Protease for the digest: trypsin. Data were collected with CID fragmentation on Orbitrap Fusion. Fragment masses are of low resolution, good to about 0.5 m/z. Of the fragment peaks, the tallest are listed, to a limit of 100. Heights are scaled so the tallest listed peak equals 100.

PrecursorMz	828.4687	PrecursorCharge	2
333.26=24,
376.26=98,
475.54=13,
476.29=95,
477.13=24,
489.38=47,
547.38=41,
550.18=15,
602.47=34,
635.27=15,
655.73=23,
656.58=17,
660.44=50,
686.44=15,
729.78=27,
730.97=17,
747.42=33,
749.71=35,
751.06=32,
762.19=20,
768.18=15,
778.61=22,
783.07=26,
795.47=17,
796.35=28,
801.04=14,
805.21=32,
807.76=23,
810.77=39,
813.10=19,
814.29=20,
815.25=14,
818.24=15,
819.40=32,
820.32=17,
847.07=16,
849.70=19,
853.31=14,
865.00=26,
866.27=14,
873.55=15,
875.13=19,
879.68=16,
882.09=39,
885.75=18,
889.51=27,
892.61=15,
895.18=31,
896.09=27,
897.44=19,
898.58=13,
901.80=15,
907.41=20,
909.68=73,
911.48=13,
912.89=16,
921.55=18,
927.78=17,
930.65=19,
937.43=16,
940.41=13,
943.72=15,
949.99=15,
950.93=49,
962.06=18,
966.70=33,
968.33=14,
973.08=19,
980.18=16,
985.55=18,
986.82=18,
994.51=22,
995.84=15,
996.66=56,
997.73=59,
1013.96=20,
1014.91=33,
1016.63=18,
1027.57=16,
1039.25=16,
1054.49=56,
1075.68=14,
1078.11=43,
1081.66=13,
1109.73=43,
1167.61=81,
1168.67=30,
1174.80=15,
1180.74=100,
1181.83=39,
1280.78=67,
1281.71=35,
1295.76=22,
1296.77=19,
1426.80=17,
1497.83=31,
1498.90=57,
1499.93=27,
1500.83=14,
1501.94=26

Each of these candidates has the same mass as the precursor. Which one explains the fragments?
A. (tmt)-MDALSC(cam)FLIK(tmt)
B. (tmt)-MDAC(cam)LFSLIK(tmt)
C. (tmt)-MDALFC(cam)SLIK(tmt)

Answer A: (tmt)-MDALSC(cam)FLIK(tmt).

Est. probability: 0.99
Fragment matches: y1 = 376.26, y2 = 489.38, y3 = 602.47, y4 = 749.71, y5 = 909.68, y6 = 996.66, y7 = 1109.73, y8 = 1180.74, y9 = 1295.76, b2 = 476.29, b3 = 547.38, b4 = 660.44, b5 = 747.42, b6 = 907.41, b7 = 1054.49, b8 = 1167.61, b9 = 1280.78, y5-NH3 = 892.61, b6-H2O = 889.51, a1 = 333.26, p-H2O 2+ = 819.40, b2 isotope = 477.13, b8 isotope = 1168.67, y8 isotope = 1181.83, b9 isotope = 1281.71, y9 isotope = 1296.77